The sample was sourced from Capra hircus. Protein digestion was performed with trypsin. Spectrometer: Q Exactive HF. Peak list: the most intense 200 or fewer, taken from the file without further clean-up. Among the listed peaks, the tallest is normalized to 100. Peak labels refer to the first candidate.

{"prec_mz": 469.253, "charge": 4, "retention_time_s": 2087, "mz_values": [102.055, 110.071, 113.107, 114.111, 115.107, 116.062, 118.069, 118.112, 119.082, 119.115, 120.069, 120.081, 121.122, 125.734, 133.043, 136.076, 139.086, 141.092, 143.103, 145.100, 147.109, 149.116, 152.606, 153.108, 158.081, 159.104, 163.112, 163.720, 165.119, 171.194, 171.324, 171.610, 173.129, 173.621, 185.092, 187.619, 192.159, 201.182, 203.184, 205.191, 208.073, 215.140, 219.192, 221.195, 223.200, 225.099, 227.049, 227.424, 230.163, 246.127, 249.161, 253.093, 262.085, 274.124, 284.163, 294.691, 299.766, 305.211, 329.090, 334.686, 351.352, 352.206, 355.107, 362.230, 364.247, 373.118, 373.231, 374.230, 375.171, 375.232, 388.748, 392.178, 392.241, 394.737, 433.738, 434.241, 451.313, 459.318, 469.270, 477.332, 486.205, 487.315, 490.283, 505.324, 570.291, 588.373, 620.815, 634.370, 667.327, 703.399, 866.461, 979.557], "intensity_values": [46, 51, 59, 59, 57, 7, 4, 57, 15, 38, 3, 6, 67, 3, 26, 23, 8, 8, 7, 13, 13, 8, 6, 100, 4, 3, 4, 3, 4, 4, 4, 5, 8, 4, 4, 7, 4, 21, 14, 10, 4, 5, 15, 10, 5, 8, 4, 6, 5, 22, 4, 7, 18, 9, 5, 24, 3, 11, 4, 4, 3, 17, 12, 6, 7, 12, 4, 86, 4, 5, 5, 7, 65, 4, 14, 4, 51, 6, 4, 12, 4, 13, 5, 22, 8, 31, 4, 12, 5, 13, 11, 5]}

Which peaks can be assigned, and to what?
102.055,E immonium
110.071,H immonium
113.107,tag reporter
114.111,tag reporter
115.107,tag reporter
118.112,tag reporter
119.115,tag reporter
121.122,tag reporter
133.043,C(cam) immonium
136.076,Y immonium
294.691,y2^2
305.211,intact tag
352.206,y3^2
364.247,a1
392.178,int(LYD)
392.241,b1
433.738,y4^2
434.241,y4^2 iso1
451.313,y1
477.332,a2
487.315,b2-18
490.283,y5^2
505.324,b2
570.291,y6^2
588.373,y2
620.815,y7^2
634.370,b3
703.399,y3
866.461,y4
979.557,y5

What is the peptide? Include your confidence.
- [iTRAQ8plex]-SLETC[Carbamidomethyl]LYDHK[iTRAQ8plex] (confidence 99%)